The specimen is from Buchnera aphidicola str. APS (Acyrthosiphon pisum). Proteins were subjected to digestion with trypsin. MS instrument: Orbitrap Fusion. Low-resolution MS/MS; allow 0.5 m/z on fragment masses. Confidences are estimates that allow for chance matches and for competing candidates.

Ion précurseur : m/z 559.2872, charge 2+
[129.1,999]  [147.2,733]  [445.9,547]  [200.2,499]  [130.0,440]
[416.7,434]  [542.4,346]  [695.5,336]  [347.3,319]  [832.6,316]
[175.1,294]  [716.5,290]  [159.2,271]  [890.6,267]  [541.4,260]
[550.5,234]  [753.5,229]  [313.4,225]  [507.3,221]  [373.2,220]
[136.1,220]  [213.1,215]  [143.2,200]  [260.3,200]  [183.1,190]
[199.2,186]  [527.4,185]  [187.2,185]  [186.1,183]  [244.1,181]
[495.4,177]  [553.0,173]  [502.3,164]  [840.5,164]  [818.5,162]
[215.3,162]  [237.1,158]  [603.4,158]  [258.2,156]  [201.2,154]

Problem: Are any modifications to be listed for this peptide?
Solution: The answer is no.

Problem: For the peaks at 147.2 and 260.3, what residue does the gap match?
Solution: The step is 113.1; leucine or isoleucine (L/I) has residue mass 113.1 and matches it.

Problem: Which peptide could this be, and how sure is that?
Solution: NIHENSYLK
Conf.: 99%
Other possibilities: n/a

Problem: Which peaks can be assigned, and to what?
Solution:
* 129.1 = y1-H2O
* 147.2 = y1
* 445.9 = y7++
* 200.2 = a2
* 695.5 = b6
* 347.3 = b3-H2O
* 890.6 = y7
* 550.5 = parent-H2O++
* 753.5 = y6
* 136.1 = immonium Y
* 260.3 = y2
* 502.3 = y8++
* 840.5 = b7-H2O

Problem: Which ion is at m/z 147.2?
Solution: The peak at m/z 147.2 is the ion y1, which here means the last residue (K), charge 1+.

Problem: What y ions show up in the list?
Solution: y1, y2, y6, y7 and y8.

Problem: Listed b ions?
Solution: b6.